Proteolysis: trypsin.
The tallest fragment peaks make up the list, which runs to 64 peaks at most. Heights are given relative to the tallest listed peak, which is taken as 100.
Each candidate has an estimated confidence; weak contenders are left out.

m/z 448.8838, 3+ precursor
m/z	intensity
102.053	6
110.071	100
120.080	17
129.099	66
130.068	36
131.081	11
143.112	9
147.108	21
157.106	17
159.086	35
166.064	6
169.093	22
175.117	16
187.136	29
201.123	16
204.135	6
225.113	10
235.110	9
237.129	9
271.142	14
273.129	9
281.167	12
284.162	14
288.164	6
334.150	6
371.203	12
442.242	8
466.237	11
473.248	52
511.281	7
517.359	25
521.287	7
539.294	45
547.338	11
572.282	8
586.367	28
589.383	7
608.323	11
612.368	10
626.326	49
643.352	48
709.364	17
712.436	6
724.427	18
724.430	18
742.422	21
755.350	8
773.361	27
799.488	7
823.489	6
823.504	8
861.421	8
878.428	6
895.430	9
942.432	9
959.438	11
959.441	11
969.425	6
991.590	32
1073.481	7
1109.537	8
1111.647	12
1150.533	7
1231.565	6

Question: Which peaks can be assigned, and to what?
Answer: 110.071 -> imm. H, 201.123 -> b2, 371.203 -> y3, 442.242 -> y4, 521.287 -> y5-18, 539.294 -> y5, 572.282 -> b5, 626.326 -> y6, 709.364 -> y7-64, 755.350 -> y7-18, 773.361 -> y7, 959.441 -> y8, 1073.481 -> y9

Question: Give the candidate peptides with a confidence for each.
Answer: LSANWM(ox)SPASHK
Chance of being right: 99%
Alternatives: none in contention